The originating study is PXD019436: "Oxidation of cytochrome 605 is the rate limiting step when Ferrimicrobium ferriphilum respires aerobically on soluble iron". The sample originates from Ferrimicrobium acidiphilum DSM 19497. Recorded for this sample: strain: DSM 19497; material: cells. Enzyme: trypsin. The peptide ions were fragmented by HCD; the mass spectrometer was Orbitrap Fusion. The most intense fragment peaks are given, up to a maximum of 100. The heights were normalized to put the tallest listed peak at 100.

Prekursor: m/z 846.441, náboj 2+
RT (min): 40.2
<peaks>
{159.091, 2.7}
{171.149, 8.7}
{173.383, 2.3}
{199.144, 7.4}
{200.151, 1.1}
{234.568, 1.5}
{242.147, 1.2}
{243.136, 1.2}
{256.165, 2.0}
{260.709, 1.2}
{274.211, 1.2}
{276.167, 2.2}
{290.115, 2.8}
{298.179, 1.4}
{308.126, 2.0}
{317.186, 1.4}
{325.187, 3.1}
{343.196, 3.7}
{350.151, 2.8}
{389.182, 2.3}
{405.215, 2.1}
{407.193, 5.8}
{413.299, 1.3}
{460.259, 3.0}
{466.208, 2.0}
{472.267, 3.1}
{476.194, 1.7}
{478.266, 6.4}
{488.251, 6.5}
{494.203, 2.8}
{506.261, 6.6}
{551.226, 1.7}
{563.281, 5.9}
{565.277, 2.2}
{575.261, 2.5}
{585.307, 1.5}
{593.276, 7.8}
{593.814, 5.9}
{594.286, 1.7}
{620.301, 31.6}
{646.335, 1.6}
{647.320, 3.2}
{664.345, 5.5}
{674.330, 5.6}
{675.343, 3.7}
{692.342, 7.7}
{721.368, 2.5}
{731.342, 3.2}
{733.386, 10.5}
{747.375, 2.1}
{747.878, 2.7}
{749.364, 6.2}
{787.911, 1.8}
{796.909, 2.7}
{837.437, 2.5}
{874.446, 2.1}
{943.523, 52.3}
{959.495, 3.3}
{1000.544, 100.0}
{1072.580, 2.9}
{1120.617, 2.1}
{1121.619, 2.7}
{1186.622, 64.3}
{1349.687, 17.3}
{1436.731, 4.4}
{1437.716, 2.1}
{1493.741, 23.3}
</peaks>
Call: VVGSYWGPLLGGTETR
Posterior probability: 0.99
Matched intensity: 89% | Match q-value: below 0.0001 | From protein: DUF8094 domain-containing protein (FEAC_28360, A0A0D8FQL1) | Residues whose order the peaks leave open: P8-L9, T15-R16
Peak identities: 159.09 Imm-W | 171.15 a2 | 199.14 b2 | 256.17 b3 | 276.17 y2 | 290.12 GSY-H2O internal | 308.13 GSY internal | 325.19 b4-H2O | 343.20 b4 | 350.15 YW internal | 405.22 y3 | 407.19 VGSY internal | 472.27 y9^2 | 478.27 a5 | 488.25 b5-H2O | 494.20 GSYW internal | 506.26 b5 | 563.28 y5 | 585.31 y11-NH3^2 | 593.81 y11^2 | 620.30 y6 | 664.35 a6 | 674.33 b6-H2O | 675.34 y12^2 | 692.34 b6 | 721.37 a7 | 733.39 y7 | 747.38 y14^2 | 747.88 y14^2 isotope | 749.36 b7 | 787.91 y15-H2O^2 | 796.91 y15^2 | 837.44 p-H2O^2 | 943.52 y9 | 959.50 b9 | 1000.54 y10 | 1072.58 b10 | 1186.62 b12 | 1349.69 y12 | 1436.73 y13 | 1493.74 y14